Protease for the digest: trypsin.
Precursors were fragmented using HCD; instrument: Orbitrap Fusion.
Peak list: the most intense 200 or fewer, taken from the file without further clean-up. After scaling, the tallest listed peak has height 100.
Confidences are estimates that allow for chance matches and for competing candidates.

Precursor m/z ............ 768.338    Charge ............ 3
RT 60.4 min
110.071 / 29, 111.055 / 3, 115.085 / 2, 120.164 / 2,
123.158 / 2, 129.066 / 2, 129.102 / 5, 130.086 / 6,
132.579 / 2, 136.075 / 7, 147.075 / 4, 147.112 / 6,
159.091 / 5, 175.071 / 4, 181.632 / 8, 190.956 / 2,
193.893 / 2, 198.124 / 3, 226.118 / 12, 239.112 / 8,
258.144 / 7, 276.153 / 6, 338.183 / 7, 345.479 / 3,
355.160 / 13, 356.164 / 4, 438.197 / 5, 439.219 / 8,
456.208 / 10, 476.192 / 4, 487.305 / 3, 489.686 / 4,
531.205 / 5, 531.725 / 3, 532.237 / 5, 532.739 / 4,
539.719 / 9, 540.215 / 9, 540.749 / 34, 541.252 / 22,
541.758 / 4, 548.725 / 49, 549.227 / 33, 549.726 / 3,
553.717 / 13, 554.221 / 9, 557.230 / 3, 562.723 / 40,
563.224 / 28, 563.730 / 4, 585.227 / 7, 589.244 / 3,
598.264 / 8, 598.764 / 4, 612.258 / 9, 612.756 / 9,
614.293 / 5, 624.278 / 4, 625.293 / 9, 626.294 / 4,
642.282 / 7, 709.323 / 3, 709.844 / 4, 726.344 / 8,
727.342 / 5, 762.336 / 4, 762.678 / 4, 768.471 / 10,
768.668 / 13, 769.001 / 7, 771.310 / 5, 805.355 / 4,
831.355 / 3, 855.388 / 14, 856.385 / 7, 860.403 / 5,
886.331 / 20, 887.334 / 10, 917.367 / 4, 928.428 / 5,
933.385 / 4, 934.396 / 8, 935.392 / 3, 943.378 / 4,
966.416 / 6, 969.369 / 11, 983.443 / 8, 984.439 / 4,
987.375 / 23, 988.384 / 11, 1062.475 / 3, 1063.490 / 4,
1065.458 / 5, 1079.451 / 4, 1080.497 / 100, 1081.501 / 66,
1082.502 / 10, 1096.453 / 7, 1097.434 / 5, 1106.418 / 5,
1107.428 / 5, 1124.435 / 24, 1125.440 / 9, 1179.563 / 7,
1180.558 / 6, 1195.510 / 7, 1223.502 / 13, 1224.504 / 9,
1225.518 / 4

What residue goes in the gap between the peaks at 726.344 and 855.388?
Between the peaks lies a gap of 129.044, matching glutamate (E), for which the residue mass is 129.043.

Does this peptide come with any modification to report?
Negative.

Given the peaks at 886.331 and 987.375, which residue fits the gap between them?
The gap equals 101.044 and corresponds to threonine (T), which has a residue mass of 101.048.

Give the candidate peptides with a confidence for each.
- SSSGEHWDTHVPQETWYEK, 99%

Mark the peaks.
y1	147.11
y2	276.15
y3	439.22
y4	625.29
y5	726.34
y6	855.39
y7	983.44
y8	1080.50
y8(2+)	540.75
y9	1179.56
y14(2+)	928.43
b2	175.07
b6	585.23
b7	771.31
b8	886.33
b9	987.38
b10	1124.44
b10(2+)	562.72
b11	1223.50
b11(2+)	612.26
y1-H2O	129.10
y1-NH3	130.09
y2-H2O	258.14
y5-NH3	709.32
y5-NH3(2+)	355.16
y7-NH3	966.42
y8-H2O	1062.48
y8-NH3	1063.49
y8-NH3(2+)	532.24
b9-H2O	969.37
b10-H2O	1106.42
b10-H2O(2+)	553.72
b15-NH3(2+)	831.36
a2	147.08
a6	557.23
a11	1195.51
precursor-H2O(3+)	762.34
int PQ-CO	198.12
int PQ	226.12
int TH	239.11
int THV	338.18
int PQET	456.21
int HWDT	540.22
int PQETW	642.28
H immonium	110.07
Y immonium	136.08
W immonium	159.09
y8-NH3(2+)+i	532.74
y8(2+)+i	541.25
y8(2+)+2i	541.76
b10-H2O(2+)+i	554.22
b10(2+)+i	563.22
b10(2+)+2i	563.73
b11(2+)+i	612.76
y4+i	626.29
y5+i	727.34
y6+i	856.39
b8+i	887.33
y7+i	984.44
b9+i	988.38
y8+i	1081.50
y8+2i	1082.50
b10-H2O+i	1107.43
b10+i	1125.44
y9+i	1180.56
b11+i	1224.50
b11+2i	1225.52